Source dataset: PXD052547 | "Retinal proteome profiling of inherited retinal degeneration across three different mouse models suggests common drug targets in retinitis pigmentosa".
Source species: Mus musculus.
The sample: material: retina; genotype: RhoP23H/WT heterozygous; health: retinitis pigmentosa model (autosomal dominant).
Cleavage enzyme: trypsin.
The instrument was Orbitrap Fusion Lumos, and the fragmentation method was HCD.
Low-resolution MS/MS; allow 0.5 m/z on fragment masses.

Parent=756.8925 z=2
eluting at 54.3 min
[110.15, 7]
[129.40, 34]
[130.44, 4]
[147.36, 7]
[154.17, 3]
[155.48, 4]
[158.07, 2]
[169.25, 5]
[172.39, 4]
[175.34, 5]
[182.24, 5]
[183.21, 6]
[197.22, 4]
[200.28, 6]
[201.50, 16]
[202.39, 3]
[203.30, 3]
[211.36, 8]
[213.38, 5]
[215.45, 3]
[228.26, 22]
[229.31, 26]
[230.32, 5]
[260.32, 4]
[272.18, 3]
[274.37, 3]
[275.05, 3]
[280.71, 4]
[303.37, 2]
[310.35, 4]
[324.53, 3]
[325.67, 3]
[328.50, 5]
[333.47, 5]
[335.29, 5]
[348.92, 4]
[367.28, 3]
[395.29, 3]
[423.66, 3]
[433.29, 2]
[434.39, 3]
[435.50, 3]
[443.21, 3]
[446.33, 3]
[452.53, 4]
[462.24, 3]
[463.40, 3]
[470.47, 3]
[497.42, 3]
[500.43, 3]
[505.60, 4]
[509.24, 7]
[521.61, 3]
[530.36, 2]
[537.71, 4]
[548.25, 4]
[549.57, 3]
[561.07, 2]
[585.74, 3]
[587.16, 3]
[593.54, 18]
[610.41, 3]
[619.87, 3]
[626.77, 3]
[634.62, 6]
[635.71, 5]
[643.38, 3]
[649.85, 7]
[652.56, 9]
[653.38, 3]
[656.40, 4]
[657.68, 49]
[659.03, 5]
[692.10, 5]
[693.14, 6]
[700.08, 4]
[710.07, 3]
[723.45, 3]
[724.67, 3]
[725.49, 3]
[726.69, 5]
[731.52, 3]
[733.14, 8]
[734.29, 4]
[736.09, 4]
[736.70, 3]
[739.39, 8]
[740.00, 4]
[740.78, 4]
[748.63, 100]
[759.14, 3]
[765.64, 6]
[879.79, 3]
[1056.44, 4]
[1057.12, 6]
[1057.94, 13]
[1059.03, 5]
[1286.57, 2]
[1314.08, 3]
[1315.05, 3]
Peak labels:
- 175.34: y(1) +R
- 335.29: y(2) +C[Carbamidomethyl]
- 434.39: y(3) +V
- 652.56: y(5) +FA
- 765.64: y(6) +L
- 657.68: y(11)++
- 200.28: b(2) +QA
- 497.42: b(5) +PSL
- 634.62: b(6) +H
- 182.24: b(2)-H2O
- 183.21: b(2)-NH3
- 367.28: b(4)-NH3
- 731.52: b(7)-NH3
- 172.39: a(2)
- 653.38: y(5) 13C
Best hit: QAPSLHNLFAVC[Carbamidomethyl]R - confident
Formula: C66H105N21O18S
Theoretical neutral mass: 1511.7667 Da
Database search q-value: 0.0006
Measured neutral mass: 1511.770 Da